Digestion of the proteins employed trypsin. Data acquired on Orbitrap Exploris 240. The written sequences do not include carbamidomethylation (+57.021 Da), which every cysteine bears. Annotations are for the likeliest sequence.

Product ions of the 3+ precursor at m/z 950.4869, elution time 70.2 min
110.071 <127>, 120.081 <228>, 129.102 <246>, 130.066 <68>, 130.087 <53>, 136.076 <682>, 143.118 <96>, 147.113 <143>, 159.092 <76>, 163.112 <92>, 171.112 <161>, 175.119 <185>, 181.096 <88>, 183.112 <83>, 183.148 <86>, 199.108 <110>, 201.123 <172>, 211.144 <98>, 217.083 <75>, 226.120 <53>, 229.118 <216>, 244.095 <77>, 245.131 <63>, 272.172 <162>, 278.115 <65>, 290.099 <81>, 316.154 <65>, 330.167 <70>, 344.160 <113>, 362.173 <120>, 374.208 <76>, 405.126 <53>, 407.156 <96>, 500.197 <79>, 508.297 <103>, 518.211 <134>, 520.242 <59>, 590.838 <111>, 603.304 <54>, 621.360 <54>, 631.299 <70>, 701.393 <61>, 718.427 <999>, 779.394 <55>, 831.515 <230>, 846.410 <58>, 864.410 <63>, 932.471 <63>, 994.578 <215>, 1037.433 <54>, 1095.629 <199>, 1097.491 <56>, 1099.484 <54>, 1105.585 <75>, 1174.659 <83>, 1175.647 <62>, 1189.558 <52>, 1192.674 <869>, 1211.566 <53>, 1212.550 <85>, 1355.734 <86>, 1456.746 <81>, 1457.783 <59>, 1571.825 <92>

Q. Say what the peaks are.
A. 175.119 y1 +R, 508.297 y4 +YVA, 621.360 y5 +L, 718.427 y6 +P, 831.515 y7 +L, 994.578 y8 +Y, 1095.629 y9 +T, 1192.674 y10 +P, 1355.734 y11 +Y, 1571.825 y13 +DT, 229.118 b2 +LD, 316.154 b3 +S, 518.211 b5 +SD, 631.299 b6 +I, 1037.433 b9 +YNE, 701.393 y6-NH3, 1174.659 y10-H2O, 1175.647 y10-NH3, 500.197 b5-H2O, 201.123 a2, 603.304 a6, 143.118 internal VA-CO, 171.112 internal VA, 181.096 internal PT-H2O, 183.148 internal LP-CO, 199.108 internal PT, 211.144 internal LP, 217.083 internal DT, 244.095 internal NE, 278.115 internal YN, 290.099 internal DSS, 344.160 internal TYP-H2O, 362.173 internal TYP, 374.208 internal YLP, 405.126 internal DSSD, 407.156 internal YNE, 520.242 internal IYNE, 136.076 Y immonium

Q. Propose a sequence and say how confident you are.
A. LDSSDIYNELKDTYPTYLPLYVAR
Probability correct: 90%